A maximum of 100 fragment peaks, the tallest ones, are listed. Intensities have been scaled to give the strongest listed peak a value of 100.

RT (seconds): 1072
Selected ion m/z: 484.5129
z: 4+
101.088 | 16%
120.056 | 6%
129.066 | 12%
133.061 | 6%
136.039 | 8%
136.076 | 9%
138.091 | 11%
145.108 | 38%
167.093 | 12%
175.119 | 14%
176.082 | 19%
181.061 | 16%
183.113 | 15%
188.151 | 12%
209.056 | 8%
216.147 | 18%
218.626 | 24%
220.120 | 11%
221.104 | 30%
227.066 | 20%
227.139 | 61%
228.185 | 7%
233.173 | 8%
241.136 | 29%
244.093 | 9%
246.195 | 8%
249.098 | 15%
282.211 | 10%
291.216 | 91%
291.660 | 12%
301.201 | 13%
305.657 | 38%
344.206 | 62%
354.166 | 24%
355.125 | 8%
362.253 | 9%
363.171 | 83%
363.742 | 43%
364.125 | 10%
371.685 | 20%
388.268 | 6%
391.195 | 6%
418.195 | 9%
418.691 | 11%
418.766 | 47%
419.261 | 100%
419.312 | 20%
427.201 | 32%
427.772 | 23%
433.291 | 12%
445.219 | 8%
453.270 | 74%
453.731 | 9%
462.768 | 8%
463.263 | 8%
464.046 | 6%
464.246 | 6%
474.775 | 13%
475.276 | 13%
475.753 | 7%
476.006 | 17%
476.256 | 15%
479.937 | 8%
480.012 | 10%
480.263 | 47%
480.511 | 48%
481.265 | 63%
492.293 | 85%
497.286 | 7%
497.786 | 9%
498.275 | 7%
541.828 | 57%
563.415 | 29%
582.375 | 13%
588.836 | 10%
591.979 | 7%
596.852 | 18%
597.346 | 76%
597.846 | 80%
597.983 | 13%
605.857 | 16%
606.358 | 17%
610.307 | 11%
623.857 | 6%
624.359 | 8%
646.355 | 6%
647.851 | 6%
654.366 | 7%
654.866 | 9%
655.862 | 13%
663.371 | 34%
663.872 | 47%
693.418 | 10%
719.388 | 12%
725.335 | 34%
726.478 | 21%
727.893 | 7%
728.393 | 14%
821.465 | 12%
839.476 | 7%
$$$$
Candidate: (+144.10)-AQHEDQVEQYK(+144.10)K(+144.10) [99%]
Mods: an iTRAQ 4-plex tag on the N-terminus, an iTRAQ 4-plex tag on K11 and an iTRAQ 4-plex tag on K12 | Elemental formula: C76[13C]9H135N22[15N]3O26 | Error: +0.1 ppm | Backbone bonds with an ion: 11 of 11
Explained peaks:
- 136.076: immonium Y
- 145.108: tag ion
- 188.151: a1
- 216.147: b1
- 241.136: b3++
- 244.093: int. DQ
- 282.211: y2++
- 291.216: y1
- 305.657: b4++
- 344.206: b2
- 354.166: b5-H2O++
- 363.171: b5++
- 363.742: y3++
- 418.195: b6-H2O++
- 418.691: b6-NH3++
- 419.261: y4-NH3++
- 427.201: b6++
- 427.772: y4++
- 453.270: a3
- 480.012: precursor-H2O++++
- 480.263: precursor-NH3++++
- 480.511: precursor-NH3++++ 13C
- 481.265: b3
- 492.293: y5++
- 541.828: y6++
- 563.415: y2
- 596.852: y7-H2O++
- 597.346: y7-NH3++
- 597.846: y7-NH3++ 13C
- 605.857: y7++
- 606.358: y7++ 13C
- 610.307: b4
- 654.366: y8-H2O++
- 654.866: y8-H2O++ 13C
- 663.371: y8++
- 663.872: y8++ 13C
- 725.335: b5
- 726.478: y3
- 727.893: y9++

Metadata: Sample origin: Homo sapiens. Experimental condition: material: brain vessel tissue; groups in itraq mix: control and three intracranial aneurysm subgroups (pooled). Digestion protease: trypsin. Instrument used: LTQ Orbitrap. Fragmentation used: HCD.